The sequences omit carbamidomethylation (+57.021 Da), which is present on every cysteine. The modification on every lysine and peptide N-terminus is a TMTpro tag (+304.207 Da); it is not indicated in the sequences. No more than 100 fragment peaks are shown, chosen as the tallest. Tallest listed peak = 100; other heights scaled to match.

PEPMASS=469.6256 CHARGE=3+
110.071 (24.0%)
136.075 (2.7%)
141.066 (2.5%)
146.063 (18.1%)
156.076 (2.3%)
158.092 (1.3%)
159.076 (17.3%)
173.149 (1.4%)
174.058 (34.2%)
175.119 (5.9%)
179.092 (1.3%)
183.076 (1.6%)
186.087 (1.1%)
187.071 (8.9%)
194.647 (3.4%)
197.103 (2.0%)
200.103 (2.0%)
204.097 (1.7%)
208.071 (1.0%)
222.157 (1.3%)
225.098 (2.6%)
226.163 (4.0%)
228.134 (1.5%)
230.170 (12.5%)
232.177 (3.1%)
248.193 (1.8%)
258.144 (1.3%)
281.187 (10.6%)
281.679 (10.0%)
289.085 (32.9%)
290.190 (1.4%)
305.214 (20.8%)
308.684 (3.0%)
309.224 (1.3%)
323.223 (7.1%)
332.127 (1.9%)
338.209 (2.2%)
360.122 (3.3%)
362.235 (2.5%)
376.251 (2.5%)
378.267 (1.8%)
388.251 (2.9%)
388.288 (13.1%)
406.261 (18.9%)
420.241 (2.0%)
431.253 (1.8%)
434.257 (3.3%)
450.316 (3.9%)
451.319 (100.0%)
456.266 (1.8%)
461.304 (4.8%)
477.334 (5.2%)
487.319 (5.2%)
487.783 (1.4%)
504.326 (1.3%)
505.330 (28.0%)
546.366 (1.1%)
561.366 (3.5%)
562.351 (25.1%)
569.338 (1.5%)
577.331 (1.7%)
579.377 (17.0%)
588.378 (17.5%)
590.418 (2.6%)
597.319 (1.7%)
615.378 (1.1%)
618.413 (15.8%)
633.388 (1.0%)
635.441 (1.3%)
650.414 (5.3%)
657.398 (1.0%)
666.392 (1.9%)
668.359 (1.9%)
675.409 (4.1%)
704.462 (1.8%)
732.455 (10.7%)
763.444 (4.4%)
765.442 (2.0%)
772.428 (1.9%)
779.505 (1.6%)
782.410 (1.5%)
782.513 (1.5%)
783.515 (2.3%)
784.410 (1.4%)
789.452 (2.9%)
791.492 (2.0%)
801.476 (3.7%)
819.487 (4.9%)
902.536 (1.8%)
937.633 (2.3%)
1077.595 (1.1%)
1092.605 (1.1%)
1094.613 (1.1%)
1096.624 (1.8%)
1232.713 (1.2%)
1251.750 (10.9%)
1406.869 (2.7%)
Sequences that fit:
- TVLNSHK (0.99)
Modified residues: only the fixed ones; Formula: C50[13C]14H109N13[15N]4O17; Precursor error: +0.8 ppm; Bond coverage: 6 of 6; From protein: Stalled ribosome sensor GCN1 (Gcn1, E9PVA8); Location: 610-616; Organism: Mus musculus; Precursor neutral mass: 1405.855 Da; Residues whose order the peaks leave open: none
Annotation: 110.07 [H immonium], 197.10 [int SH-CO], 225.10 [int SH], 226.16 [y1²⁺], 228.13 [int LN], 305.21 [tag ion], 338.21 [y3²⁺], 378.27 [a1], 406.26 [b1], 451.32 [y1], 477.33 [a2], 487.32 [b2-H2O], 505.33 [b2], 588.38 [y2], 590.42 [a3], 618.41 [b3], 657.40 [y3-H2O], 675.41 [y3], 704.46 [a4], 732.46 [b4], 772.43 [y4-NH3], 789.45 [y4], 791.49 [a5], 801.48 [b5-H2O], 819.49 [b5], 902.54 [y5]

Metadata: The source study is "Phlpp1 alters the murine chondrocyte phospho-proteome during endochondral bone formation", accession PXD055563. The sample was prepared from Mus musculus. The sample: material: chondrocytes; extract: total protein (unenriched); fraction: 02. The proteins were cleaved with trypsin. The spectra were recorded on Orbitrap Fusion Lumos.